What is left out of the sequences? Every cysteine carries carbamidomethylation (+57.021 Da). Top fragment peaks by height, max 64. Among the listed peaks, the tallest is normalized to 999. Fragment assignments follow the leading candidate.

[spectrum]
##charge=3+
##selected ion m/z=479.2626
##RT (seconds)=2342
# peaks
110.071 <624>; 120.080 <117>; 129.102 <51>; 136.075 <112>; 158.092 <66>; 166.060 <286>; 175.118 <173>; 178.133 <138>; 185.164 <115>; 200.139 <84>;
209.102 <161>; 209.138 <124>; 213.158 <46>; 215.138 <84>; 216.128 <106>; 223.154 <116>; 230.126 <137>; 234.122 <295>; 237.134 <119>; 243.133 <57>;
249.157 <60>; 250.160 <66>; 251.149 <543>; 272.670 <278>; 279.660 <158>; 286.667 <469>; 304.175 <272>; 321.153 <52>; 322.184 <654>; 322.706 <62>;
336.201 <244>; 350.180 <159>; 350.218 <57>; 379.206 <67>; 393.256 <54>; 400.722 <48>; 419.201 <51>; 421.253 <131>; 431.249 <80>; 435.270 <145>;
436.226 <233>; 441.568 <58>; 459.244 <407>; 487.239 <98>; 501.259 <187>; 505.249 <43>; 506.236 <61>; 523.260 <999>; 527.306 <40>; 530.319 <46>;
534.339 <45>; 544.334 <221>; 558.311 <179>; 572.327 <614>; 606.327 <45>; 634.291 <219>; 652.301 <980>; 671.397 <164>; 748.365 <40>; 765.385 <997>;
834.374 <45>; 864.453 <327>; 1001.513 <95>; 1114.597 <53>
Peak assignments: {"175.12": "y1 +R", "379.21": "y3 +GF", "436.23": "y4 +G", "523.26": "y5 +S", "652.30": "y6 +E", "765.39": "y7 +L", "864.45": "y8 +V", "1001.51": "y9 +H", "501.26": "y9(2+)", "441.57": "y12(3+) +HAL", "251.15": "b2 +IH", "322.18": "b3 +A", "435.27": "b4 +L", "572.33": "b5 +H", "286.67": "b5(2+)", "671.40": "b6 +V", "336.20": "b6(2+)", "1114.60": "b11", "158.09": "y1-NH3", "419.20": "y4-NH3", "505.25": "y5-H2O", "506.24": "y5-NH3", "634.29": "y6-H2O", "748.37": "y7-NH3", "304.18": "b3-H2O", "223.15": "a2", "544.33": "a5", "185.16": "int VL-CO", "209.10": "int HA", "209.14": "int HV-CO", "213.16": "int VL", "215.14": "int LE-CO", "237.13": "int HV", "243.13": "int LE", "350.22": "int LHV", "421.25": "int ALHV", "459.24": "int HALH", "110.07": "immonium H", "120.08": "immonium F"}
Best candidate: IHALHVLESGGFR
Match confidence: confident
Alternative assignments: -
Calculated mass: 1434.7732 Da | Share of listed intensity explained: 79% | Protein match: Pyrroline-5-carboxylate reductase 1, mitochondrial (PYCR1, P32322) | Protein positions: 239-251 | Organism: Homo sapiens | Observed mass: 1434.766 Da | Order not shown by the fragments: none

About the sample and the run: Species of origin: Homo sapiens. Fragmentation method: HCD.